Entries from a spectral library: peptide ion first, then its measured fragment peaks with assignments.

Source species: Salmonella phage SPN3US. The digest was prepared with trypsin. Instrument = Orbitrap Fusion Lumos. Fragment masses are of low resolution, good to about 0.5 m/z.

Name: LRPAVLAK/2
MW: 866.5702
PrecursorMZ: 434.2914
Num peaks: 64
110.21 34
120.19 21
126.20 16
129.18 100 y1-H2O
130.17 57
136.21 32
144.16 21
147.17 76 y1
151.16 12
158.15 11
166.12 17
169.18 14
175.16 54
179.21 19
187.18 11
197.19 26
199.20 13
200.22 18
207.16 14
209.12 12
215.17 29
218.23 38 y2
221.21 12
223.29 17
225.21 12
226.21 11
234.22 22
243.23 13
244.24 15
249.24 17
251.21 38 y5++
253.18 26 b2-NH3
267.19 11
268.23 12
270.20 19 b2
287.22 11
288.27 12
289.19 13
295.21 19
300.26 12
305.23 12
306.24 16
368.70 38
377.80 35 y7++
402.33 24
416.28 26
417.22 20
425.45 29 parent-H2O++
438.33 11 b4
469.29 45
509.36 21
516.30 15
537.33 73 b5
568.33 13
591.35 15
598.42 14 y6
617.39 60
622.45 36
625.36 85
650.43 68 b6
693.46 39
696.42 12
721.49 41 b7
754.50 16 y7
Match confidence: secure

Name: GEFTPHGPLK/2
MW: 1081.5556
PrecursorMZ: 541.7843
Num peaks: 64
110.13 12 imm. H
120.13 61 imm. F
128.19 10
129.15 19 y1-H2O
130.14 15
139.18 9
141.12 15
147.11 19 y1
159.05 34 a2
167.15 7
175.20 14
176.17 6
187.10 45 b2
191.15 5
195.19 12
207.18 5
221.21 22
235.11 10
243.09 5
249.06 20
260.18 10 y2
276.25 5 y5++
288.22 4
289.25 5
324.80 28 y6++
334.16 16 b3
357.15 7 y3
375.21 7 y7++
407.29 5 a4
414.30 45 y4
417.23 6 b4-H2O
435.31 11 b4
439.85 5
448.79 10 y8++
471.07 4
483.11 4
498.35 5
502.35 7
504.30 10 a5 or y9-H2O++
533.07 26 parent-H2O++
533.90 4
535.75 12
544.25 5
551.39 30 y5
561.35 8
586.56 12
630.41 9 y6-H2O
637.30 28
648.41 100 y6
649.45 7 y6 isotope
691.61 12
696.81 7
705.83 28
706.53 5
731.48 5 y7-H2O
734.33 9
748.41 6
749.51 35 y7
750.46 6 y7 isotope
878.56 10 y8-H2O
896.59 35 y8
897.65 5 y8 isotope
908.53 6 a9
936.62 6 b9
Match confidence: secure